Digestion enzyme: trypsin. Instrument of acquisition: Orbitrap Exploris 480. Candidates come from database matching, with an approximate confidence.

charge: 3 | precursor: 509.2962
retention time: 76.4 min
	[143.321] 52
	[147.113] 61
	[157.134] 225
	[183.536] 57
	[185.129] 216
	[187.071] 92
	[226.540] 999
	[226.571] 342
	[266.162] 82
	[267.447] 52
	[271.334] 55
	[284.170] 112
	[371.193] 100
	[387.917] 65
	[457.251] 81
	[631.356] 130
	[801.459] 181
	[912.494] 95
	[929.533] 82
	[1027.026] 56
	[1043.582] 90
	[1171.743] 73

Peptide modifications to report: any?
None to report.

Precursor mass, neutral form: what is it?
In daltons, 1524.867, from (m/z − 1.00728) × 3.

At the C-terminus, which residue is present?
Lysine, i.e. K.

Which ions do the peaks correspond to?
147.113 [y1]; 157.134 [a2]; 185.129 [b2]; 266.162 [y2-18]; 284.170 [y2]; 371.193 [b4]; 631.356 [y5]; 801.459 [y7]; 912.494 [y8-17]; 929.533 [y8]

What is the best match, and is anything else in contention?
LAEGILQGLAYLHK
Confidence: 99%